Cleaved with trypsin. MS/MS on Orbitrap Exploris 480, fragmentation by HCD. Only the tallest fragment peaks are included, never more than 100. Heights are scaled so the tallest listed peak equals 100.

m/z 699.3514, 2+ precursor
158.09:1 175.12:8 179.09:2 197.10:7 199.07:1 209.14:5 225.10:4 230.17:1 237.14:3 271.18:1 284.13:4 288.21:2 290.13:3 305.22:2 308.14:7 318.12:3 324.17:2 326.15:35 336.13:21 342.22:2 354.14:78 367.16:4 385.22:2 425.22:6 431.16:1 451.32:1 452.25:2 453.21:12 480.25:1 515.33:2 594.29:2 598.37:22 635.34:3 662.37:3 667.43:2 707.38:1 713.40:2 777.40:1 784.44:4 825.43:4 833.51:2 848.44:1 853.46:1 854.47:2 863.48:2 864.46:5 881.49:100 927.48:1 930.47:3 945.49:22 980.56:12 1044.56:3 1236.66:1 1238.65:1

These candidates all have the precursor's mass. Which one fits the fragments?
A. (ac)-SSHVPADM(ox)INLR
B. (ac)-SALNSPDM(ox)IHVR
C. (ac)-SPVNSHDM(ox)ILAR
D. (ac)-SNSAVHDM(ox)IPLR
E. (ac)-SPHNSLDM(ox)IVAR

Option A: (ac)-SSHVPADM(ox)INLR. Matched fragment ions of the b and y series: 10 for A, 1 for B, 1 for C, 2 for D and 1 for E.

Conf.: firm
Peak identities: [(158.09, "y1-NH3"), (175.12, "y1"), (197.10, "internal SH-CO"), (199.07, "b2-H2O"), (209.14, "internal HV-CO"), (225.10, "internal SH"), (237.14, "internal HV"), (271.18, "y2-NH3"), (284.13, "internal PAD"), (288.21, "y2"), (324.17, "internal SHV"), (326.15, "a3"), (336.13, "b3-H2O"), (354.14, "b3"), (385.22, "y3-NH3"), (425.22, "a4"), (431.16, "internal PADM(ox)"), (453.21, "b4"), (515.33, "y4"), (598.37, "y5-CH4SO"), (662.37, "y5"), (713.40, "y6-CH4SO"), (777.40, "y6"), (784.44, "y7-CH4SO"), (848.44, "y7"), (881.49, "y8-CH4SO"), (927.48, "y8-H2O"), (945.49, "y8"), (980.56, "y9-CH4SO"), (1044.56, "y9")]